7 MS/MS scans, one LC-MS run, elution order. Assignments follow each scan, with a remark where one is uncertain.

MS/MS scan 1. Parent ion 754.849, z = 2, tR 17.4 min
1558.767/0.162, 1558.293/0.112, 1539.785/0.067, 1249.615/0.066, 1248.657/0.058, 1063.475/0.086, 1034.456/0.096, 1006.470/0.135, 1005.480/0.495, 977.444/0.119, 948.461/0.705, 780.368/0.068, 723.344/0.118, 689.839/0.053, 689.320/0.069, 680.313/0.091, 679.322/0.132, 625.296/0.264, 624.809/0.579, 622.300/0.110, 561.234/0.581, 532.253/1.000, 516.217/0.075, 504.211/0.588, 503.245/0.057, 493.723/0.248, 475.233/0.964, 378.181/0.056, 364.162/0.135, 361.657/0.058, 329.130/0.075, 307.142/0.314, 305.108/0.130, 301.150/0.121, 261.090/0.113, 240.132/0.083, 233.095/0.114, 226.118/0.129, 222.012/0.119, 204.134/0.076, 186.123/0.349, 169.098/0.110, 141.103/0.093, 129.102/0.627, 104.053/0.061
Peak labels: 307.14 y2, 378.18 y3, 475.23 y4, 622.30 y5, 723.34 y6, 948.46 y8, 1063.48 y9, 532.25 y9^2+, 624.81 y10^2+, 689.32 y11^2+, 261.09 b2, 561.23 b4, 1034.46 b8, 129.10 y1-H2O, 680.31 y11-H2O^2+, 233.10 a2, 1006.47 a8, 141.10 int PA-CO, 169.10 int PA, 226.12 int PQ, 301.15 int K[Carbamidomethyl]D, 104.05 immonium M
Putative peptide: MEK[Carbamidomethyl]DPQTFPAC[Carbamidomethyl]K [uncertain, 50%]; or MEKDPQTFPAC[Carbamidomethyl]K[Carbamidomethyl] [outside chance, 10%]
Positional isomers that this scan does not fully resolve.

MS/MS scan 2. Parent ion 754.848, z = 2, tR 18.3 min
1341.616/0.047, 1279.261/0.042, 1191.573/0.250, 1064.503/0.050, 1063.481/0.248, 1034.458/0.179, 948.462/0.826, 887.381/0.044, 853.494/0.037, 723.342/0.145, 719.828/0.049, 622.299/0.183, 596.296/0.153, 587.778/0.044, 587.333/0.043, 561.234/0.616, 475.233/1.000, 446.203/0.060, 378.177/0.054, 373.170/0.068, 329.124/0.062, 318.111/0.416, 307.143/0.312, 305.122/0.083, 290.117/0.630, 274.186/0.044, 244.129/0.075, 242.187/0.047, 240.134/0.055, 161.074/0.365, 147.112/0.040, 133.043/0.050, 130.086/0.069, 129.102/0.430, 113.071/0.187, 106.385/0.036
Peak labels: 147.11 y1, 307.14 y2, 378.18 y3, 475.23 y4, 622.30 y5, 723.34 y6, 948.46 y8, 1063.48 y9, 1191.57 y10, 596.30 y10^2+, 318.11 b2, 446.20 b3, 561.23 b4, 887.38 b7, 1034.46 b8, 129.10 y1-H2O, 130.09 y1-NH3, 587.78 y10-NH3^2+, 161.07 a1, 290.12 a2, 244.13 int KD, 329.12 int PAC[Carbamidomethyl], 373.17 int EKD, 133.04 immonium C(cam)
Putative peptide: [Carbamidomethyl]-MEKDPQTFPAC[Carbamidomethyl]K [favoured, 70%]

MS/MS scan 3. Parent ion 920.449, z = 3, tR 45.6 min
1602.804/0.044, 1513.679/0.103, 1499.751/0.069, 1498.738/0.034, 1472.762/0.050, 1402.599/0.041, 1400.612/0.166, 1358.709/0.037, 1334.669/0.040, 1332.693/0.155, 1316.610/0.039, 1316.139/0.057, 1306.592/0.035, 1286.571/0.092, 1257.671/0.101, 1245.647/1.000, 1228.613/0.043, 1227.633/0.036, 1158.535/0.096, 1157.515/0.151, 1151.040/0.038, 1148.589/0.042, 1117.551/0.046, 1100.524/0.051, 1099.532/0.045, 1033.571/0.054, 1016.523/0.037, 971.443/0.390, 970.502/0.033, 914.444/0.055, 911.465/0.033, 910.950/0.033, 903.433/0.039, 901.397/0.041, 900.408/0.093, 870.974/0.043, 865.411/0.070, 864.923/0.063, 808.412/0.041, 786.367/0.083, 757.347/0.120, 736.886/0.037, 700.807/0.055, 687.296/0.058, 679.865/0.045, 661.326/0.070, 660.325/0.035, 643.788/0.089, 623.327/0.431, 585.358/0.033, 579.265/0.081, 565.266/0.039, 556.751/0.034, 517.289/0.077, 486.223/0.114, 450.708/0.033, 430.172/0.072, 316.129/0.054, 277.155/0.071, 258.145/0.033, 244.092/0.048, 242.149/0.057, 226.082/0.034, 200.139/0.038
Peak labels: 585.36 y5, 1033.57 y8, 517.29 y8^2+, 1148.59 y9, 1245.65 y10, 623.33 y10^2+, 1358.71 y11, 679.87 y11^2+, 1472.76 y12, 736.89 y12^2+, 687.30 b6, 786.37 b7, 900.41 b8, 450.71 b8^2+, 971.44 b9, 486.22 b9^2+, 1157.52 b10, 579.27 b10^2+, 1286.57 b11, 643.79 b11^2+, 1400.61 b12, 700.81 b12^2+, 1513.68 b13, 757.35 b13^2+, 1306.59 b22^2+, 258.15 y2-H2O, 1016.52 y8-NH3, 1227.63 y10-H2O, 1228.61 y10-NH3, 914.44 prec-NH3^3+, 226.08 int EN-H2O, 244.09 int EN, 316.13 int WE, 430.17 int WEN
Putative peptide: KGEQEDVNAWENIPDYERPVLEK as its M+1 isotope [secure, 99%]

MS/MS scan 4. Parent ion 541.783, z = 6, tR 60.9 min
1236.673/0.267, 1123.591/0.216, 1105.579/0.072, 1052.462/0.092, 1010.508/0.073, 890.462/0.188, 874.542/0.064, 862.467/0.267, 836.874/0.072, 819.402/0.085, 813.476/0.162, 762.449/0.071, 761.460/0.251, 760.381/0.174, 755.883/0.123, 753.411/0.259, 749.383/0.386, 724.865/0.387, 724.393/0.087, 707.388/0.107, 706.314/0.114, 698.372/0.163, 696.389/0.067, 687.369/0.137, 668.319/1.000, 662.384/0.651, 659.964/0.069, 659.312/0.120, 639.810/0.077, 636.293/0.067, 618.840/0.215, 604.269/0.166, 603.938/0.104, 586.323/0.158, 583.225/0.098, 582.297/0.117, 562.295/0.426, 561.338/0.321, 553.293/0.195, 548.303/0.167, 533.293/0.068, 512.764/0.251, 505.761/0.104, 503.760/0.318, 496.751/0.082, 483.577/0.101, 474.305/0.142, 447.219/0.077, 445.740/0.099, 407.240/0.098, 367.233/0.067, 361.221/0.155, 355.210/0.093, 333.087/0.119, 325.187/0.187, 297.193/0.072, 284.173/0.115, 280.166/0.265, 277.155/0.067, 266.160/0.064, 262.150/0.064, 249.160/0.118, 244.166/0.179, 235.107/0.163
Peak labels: 284.17 y2, 355.21 y3, 696.39 y6, 753.41 y7, 890.46 y8, 445.74 y8^2+, 582.30 y10^2+, 639.81 y11^2+, 668.32 y12^2+, 724.87 y13^2+, 483.58 y13^3+, 760.38 y14^2+, 512.76 b9^2+, 1123.59 b10, 562.30 b10^2+, 1236.67 b11, 618.84 b11^2+, 724.39 b13^2+, 862.47 b15^2+, 266.16 y2-H2O, 659.31 y12-H2O^2+, 503.76 b9-H2O^2+, 1105.58 b10-H2O, 553.29 b10-H2O^2+, 235.11 int YA, 249.16 int IY-CO, 277.16 int IY, 325.19 int LPN, 333.09 int GDC[Carbamidomethyl]
Putative peptide: IPVNSHFQTVLPNIYAIGDC[Carbamidomethyl]IHGPMLAHK as its M+3 isotope [secure, 98%]

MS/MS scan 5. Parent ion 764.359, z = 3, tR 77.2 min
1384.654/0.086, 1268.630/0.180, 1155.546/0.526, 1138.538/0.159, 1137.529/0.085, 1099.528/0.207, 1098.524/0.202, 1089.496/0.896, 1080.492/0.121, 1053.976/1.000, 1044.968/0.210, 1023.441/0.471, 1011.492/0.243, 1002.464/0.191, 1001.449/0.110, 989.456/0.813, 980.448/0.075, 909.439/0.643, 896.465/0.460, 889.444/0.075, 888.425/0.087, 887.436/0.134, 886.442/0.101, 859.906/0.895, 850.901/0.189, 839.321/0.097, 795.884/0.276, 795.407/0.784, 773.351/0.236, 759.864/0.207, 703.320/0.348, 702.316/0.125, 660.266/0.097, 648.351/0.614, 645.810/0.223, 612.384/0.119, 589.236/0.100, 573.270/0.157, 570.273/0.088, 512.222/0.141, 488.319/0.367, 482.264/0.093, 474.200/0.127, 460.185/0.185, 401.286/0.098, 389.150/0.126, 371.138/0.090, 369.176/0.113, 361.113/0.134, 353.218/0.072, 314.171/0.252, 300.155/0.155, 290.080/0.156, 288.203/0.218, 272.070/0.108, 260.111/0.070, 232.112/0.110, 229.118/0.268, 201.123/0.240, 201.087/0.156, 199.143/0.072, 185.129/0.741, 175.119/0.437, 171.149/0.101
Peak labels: 175.12 y1, 288.20 y2, 401.29 y3, 488.32 y4, 648.35 y5, 896.47 y7, 1011.49 y8, 1098.52 y9, 1155.55 y10, 1268.63 y11, 703.32 y12^2+, 759.86 y13^2+, 859.91 y15^2+, 909.44 y16^2+, 989.46 y17^2+, 1053.98 y18^2+, 1089.50 y19^2+, 185.13 b2, 314.17 b3, 474.20 b4, 573.27 b5, 702.32 b6, 773.35 b7, 886.44 b8, 1023.44 b9, 1137.53 y10-H2O, 850.90 y15-H2O^2+, 980.45 y17-H2O^2+, 1044.97 y18-H2O^2+, 1080.49 y19-H2O^2+, 201.09 int AE, 201.12 int SL, 229.12 int VE, 272.07 int EC[Carbamidomethyl]-H2O, 290.08 int EC[Carbamidomethyl], 300.16 int VEA, 371.14 int EC[Carbamidomethyl]V-H2O, 389.15 int EC[Carbamidomethyl]V, 460.19 int AEC[Carbamidomethyl]V, 1099.53 y9 isotope
Putative peptide: IAEC[Carbamidomethyl]VEAIDIGSDTFC[Carbamidomethyl]SLIR + a sodium ion in place of a proton (+21.982 Da) (site open) [probable, 90%]

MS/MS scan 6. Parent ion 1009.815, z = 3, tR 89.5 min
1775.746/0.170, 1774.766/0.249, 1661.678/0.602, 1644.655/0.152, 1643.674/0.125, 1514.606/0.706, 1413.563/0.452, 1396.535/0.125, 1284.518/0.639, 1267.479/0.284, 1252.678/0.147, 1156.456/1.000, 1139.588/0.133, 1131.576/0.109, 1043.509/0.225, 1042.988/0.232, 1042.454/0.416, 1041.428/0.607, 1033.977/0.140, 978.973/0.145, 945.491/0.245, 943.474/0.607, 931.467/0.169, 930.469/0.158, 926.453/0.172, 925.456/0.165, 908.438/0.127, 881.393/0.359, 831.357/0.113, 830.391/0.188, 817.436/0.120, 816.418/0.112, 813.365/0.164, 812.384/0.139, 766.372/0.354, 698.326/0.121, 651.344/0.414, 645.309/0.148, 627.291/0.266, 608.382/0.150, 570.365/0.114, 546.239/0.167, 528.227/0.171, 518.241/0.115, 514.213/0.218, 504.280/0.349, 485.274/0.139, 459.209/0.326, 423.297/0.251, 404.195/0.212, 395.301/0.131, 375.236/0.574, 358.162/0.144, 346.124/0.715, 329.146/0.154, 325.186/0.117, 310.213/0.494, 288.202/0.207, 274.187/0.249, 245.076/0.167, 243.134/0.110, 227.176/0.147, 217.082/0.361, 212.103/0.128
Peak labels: 274.19 y2, 375.24 y3, 504.28 y4, 651.34 y5, 766.37 y6, 881.39 y7, 1041.43 y8, 1156.46 y9, 1284.52 y10, 1413.56 y11, 1514.61 y12, 1661.68 y13, 1774.77 y14, 217.08 b2, 346.12 b3, 459.21 b4, 546.24 b5, 645.31 b6, 830.39 b8, 943.47 b9, 1139.59 b11, 1252.68 b12, 1267.48 y10-NH3, 1396.54 y11-NH3, 1643.67 y13-H2O, 1644.66 y13-NH3, 1033.98 y17-NH3^2+, 528.23 b5-H2O, 627.29 b6-H2O, 812.38 b8-H2O, 813.37 b8-NH3, 925.46 b9-H2O, 926.45 b9-NH3, 227.18 int LL, 243.13 int EL, 245.08 int DE, 310.21 int LPV, 325.19 int NLP, 358.16 int DEL, 423.30 int LPVL, 570.37 int PVLLF
Putative peptide: TDELSVANLPVLLFTEQDC[Carbamidomethyl]DDFETVR as its M+1 isotope [secure, 99%]

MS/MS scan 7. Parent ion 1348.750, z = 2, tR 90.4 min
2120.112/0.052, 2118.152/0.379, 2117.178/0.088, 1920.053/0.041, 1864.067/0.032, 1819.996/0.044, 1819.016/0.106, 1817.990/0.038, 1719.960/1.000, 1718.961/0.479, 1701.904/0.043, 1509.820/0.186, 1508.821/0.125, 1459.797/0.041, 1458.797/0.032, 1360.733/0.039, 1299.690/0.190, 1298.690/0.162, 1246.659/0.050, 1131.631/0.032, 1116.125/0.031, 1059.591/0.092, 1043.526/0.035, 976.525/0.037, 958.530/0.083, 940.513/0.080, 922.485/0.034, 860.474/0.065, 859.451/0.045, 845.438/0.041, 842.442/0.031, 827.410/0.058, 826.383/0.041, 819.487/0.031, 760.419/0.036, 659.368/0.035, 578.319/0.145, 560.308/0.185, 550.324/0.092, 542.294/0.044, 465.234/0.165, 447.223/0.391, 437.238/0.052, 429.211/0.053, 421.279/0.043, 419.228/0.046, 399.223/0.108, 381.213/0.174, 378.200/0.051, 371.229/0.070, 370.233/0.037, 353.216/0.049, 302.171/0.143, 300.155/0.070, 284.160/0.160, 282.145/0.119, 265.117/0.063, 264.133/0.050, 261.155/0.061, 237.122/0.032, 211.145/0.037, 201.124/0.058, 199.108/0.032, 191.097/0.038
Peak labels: 1299.69 y11, 1509.82 y13, 1719.96 y15, 860.47 y15^2+, 1819.02 y16, 1920.05 y17, 2118.15 y19, 1059.59 y19^2+, 1116.13 y20^2+, 201.12 b2, 302.17 b3, 465.23 b4, 578.32 b5, 976.53 b9, 1701.90 y15-H2O, 284.16 b3-H2O, 447.22 b4-H2O, 560.31 b5-H2O, 859.45 b8-H2O, 958.53 b9-H2O, 437.24 a4, 550.32 a5, 199.11 int PT, 211.15 int LP, 237.12 int TY-CO, 265.12 int TY, 282.15 int PTT-H2O, 300.16 int PTT, 378.20 int LTY, 399.22 int PTTV, 421.28 int PLPI
Putative peptide: SLTYLPTTVPLPIPEEELLDLVN[Deamidated]K as its M+1 isotope [uncertain, 60%]; or SLTYLPTTVPLPIPEEELLDLVNK as its M+2 isotope [outside chance, 30%]
A deamidated peptide is hard to tell from a heavier isotope of the unmodified one.

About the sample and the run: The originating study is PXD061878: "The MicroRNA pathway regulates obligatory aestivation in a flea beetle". The specimen is from Psylliodes chrysocephalus. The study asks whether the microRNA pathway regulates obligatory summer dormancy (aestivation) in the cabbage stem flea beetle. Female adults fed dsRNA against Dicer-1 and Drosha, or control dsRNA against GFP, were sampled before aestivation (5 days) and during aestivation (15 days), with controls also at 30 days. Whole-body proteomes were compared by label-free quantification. Peptides were produced with trypsin as the protease. Instrument used: Q Exactive. Fragmentation used: HCD.